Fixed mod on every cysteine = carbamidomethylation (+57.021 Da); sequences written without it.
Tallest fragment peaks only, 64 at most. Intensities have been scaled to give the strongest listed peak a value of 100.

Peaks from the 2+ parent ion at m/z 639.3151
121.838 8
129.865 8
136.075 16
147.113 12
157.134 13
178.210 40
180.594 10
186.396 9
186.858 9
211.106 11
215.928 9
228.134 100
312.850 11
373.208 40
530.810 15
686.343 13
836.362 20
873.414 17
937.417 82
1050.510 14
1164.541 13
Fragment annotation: {"147.113": "y1 +K", "373.208": "y3 +PE", "836.362": "y7", "937.417": "y8 +T", "1164.541": "y10 +NI", "228.134": "b2 +LN", "873.414": "y8-CH4SO", "211.106": "b2-NH3"}
ID: LNITNAM(ox)MPEK (prob. 0.55); alternatively LNITNAMM(ox)PEK (prob. 0.45)
Precursor neutral mass: 1276.616 Da

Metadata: Species listed for the study: Spodoptera frugiperda and Trichoplusia ni. Protein cleavage by trypsin. Processing: isotope clusters collapsed and converted to charge 1; other peaks left as measured.